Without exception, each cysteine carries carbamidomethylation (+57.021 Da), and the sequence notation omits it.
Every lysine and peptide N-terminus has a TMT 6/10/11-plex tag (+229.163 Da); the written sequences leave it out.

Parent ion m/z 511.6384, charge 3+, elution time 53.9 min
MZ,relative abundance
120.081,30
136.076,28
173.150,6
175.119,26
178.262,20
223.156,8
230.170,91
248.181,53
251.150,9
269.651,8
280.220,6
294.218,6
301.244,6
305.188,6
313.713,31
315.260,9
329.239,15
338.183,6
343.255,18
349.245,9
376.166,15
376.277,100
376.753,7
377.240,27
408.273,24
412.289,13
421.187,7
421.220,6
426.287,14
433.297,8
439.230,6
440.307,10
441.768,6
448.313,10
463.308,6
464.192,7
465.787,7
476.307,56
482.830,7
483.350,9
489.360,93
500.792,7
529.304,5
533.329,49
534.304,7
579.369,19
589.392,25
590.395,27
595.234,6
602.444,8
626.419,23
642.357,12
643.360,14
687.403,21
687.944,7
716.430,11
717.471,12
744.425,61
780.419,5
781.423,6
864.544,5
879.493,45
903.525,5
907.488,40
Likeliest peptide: FVGPGGYHLK (99%)
Mods: only the fixed ones
Elemental formula: C68[13C]8H115N15[15N]2O16
Mass error: +1.1 ppm
Precursor neutral mass: 1531.893 Da
Order not fixed by the main ion series: none
Peak labels: imm F (120.08); imm Y (136.08); internal-HL-CO (223.16); tag ion (230.17); internal-HL (251.15); y3++ (313.71); a1 (349.25); y1 (376.28); b1 (377.24); a2 (448.31); b2 (476.31); y2 (489.36); y7++ (500.79); y8++ (529.30); b3 (533.33); y3 (626.42); b5 (687.40); a6 (716.43); b6 (744.43); a7 (879.49); y6 (903.53); b7 (907.49)

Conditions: Taxonomy: Cricetulus griseus. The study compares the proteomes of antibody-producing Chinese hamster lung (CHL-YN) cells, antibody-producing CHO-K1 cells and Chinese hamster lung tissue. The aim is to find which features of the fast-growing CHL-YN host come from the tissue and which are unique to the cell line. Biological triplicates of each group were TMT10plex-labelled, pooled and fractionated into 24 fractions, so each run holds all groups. Conditions of this sample: tmt channels: CHO-K1-IgG cells, CHL-YN-IgG cells, lung tissue (triplicates); fraction: 24. Digestion enzyme: trypsin. Mass spectrometer Orbitrap Fusion Lumos, fragmentation HCD.